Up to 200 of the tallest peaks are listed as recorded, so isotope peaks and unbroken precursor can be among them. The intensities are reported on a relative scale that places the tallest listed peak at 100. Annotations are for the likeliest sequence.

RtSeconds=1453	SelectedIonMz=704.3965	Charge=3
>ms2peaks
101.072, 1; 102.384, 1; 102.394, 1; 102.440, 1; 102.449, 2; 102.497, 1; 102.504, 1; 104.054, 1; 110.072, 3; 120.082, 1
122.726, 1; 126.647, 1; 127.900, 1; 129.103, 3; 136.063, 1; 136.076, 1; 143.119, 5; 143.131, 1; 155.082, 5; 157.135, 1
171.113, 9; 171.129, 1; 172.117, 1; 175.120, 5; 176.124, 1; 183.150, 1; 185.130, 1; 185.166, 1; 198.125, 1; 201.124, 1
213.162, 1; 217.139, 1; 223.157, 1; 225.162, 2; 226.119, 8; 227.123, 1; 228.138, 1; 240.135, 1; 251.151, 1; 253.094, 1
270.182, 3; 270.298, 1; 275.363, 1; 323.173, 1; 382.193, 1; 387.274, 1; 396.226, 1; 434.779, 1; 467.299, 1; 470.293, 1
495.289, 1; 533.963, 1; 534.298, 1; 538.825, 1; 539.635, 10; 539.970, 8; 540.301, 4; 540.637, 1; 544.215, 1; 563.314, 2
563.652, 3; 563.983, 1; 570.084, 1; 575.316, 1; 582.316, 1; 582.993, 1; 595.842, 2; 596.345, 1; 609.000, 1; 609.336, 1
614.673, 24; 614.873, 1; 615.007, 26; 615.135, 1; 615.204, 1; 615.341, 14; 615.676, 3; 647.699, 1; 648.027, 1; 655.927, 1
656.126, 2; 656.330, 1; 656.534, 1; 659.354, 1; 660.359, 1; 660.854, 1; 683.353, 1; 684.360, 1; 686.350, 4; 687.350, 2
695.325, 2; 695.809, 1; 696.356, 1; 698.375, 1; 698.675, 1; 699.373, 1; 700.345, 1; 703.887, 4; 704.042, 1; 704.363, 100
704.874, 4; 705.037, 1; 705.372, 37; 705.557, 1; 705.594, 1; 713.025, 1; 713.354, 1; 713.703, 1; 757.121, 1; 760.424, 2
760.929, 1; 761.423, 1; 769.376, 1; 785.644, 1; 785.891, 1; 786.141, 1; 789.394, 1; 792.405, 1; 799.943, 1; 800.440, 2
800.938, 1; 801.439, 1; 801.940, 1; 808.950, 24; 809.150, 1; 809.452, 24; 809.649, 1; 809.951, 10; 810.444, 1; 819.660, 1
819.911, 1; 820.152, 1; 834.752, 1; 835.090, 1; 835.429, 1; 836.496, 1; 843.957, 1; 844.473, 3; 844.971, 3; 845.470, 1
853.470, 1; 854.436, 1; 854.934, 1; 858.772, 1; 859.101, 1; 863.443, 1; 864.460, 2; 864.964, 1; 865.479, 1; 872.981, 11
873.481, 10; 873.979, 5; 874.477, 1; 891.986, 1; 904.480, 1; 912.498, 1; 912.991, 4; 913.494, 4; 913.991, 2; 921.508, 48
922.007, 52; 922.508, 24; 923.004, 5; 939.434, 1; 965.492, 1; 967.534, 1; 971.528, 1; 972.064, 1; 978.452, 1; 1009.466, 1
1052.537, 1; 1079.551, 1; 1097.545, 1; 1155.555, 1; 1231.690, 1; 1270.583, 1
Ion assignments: y1 +R at 175.120, y3 +LV at 387.274, y7++ at 434.779, y8++ +A at 470.293, y9++ +H at 538.825, y10++ +N at 595.842, y11++ +E at 660.359, y13++ +LS at 760.424, y14++ +P at 808.950, y15++ +A at 844.473, y16++ +G at 872.981, y17+++ +P at 614.673, y18+++ +V at 647.699, b2 +GL at 171.113, b3 +V at 270.182, b6 +PGA at 495.289, b10 at 921.508, y14-H2O++ at 799.943, y14-NH3++ at 800.440, y16-NH3++ at 864.460, y17-H2O++ at 912.498, y17-NH3++ at 912.991, a2 at 143.119, a6 at 467.299, int PG at 155.082, int LV-CO at 185.166, int LS at 201.124, int LV at 213.162, int PGA at 226.119, int PGAP at 323.173, immonium H at 110.072, b2 isotope at 172.117, y1 isotope at 176.124, int PGA isotope at 227.123, y10++ isotope at 596.345, y17+++ isotope at 615.007, y17+++ 2nd isotope at 615.341, y17+++ 3rd isotope at 615.676, y18+++ isotope at 648.027, y13++ isotope at 760.929, y14-NH3++ isotope at 800.938, y14-NH3++ 2nd isotope at 801.439, y14-NH3++ 3rd isotope at 801.940, y14++ isotope at 809.452, y14++ 2nd isotope at 809.951, y15++ isotope at 844.971, y15++ 2nd isotope at 845.470, y16-NH3++ isotope at 864.964, y16++ isotope at 873.481, y16++ 2nd isotope at 873.979, y16++ 3rd isotope at 874.477, y17-NH3++ isotope at 913.494, y17-NH3++ 2nd isotope at 913.991, b10 isotope at 922.508
Interpretation: GLVPGAPLSENHAPVRELVR
Probability correct: 99%
Could also be: n/a
Calculated mass: 2110.1647 Da; Cleavages seen: 13 of 19; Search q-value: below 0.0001; Source protein: Glutamine synthetase (SAMN02745219_02631, A0A1M6JK57); Residues: 360-379

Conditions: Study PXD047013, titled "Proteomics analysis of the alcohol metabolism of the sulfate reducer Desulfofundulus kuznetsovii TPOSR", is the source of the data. The sample was sourced from Desulfofundulus sp. TPOSR. Sample details: strain: TPOSR (DSM 110707); genome: GCF_011393055.1; material: cells; treatment: lactate (20 mM) as electron donor; time: mid-exponential phase. Protease used: trypsin. Fragment spectra were generated by HCD and measured on Orbitrap Exploris 480.